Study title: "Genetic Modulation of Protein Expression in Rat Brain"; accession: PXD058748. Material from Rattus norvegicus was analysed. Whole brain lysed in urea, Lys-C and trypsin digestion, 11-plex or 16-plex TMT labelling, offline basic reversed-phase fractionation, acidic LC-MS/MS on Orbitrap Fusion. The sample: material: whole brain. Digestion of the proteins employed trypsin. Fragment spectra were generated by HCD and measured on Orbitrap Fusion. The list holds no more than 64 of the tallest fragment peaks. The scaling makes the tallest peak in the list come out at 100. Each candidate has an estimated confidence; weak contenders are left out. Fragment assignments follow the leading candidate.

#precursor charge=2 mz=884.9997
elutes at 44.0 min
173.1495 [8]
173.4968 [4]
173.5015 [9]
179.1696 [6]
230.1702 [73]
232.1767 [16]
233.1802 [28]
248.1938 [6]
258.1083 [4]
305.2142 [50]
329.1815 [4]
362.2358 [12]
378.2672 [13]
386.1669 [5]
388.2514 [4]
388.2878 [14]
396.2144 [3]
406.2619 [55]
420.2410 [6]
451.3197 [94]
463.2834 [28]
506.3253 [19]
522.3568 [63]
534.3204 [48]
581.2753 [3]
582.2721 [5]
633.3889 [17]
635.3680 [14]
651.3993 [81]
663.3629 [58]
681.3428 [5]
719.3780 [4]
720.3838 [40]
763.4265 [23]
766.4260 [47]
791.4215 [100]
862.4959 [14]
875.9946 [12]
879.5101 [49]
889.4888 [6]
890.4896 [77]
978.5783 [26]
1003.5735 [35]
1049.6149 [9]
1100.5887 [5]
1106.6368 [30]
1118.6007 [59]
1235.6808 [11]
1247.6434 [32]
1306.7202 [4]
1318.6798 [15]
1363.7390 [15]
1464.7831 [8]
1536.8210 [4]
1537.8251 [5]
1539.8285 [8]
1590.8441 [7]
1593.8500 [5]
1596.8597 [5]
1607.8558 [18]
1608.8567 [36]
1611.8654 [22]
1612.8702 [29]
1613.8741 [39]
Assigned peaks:
y1 +K(tmtpro)	451.32
y2 +A	522.36
y3 +E	651.40
y4 +D	766.43
y5 +L	879.51
y6 +V	978.58
y7 +A	1049.61
y8 +G	1106.64
y9 +E	1235.68
y10 +A	1306.72
y11 +G	1363.74
b1 +(tmtpro)-T	406.26
b2 +G	463.28
b3 +A	534.32
b4 +E	663.36
b5 +G	720.38
b6 +A	791.42
b7 +V	890.49
b8 +L	1003.57
b9 +D	1118.60
b10 +E	1247.64
b11 +A	1318.68
y3-H2O	633.39
b9-H2O	1100.59
a1	378.27
a3	506.33
a4	635.37
a6	763.43
a7	862.50
precursor-H2O++	875.99
int(GAE)	258.11
whole tag	305.21
Hits:
#1 (tmtpro)-TGAEGAVLDEAK(tmtpro) [0.99]
PTMs: a TMTpro tag on the N-terminus and a TMTpro tag on K12 | Calculated monoisotopic mass: 1767.9864 Da | Precursor error: -0.9 ppm | Cleavages seen: 11 of 11 | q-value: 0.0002 | Stretches of unproven order: none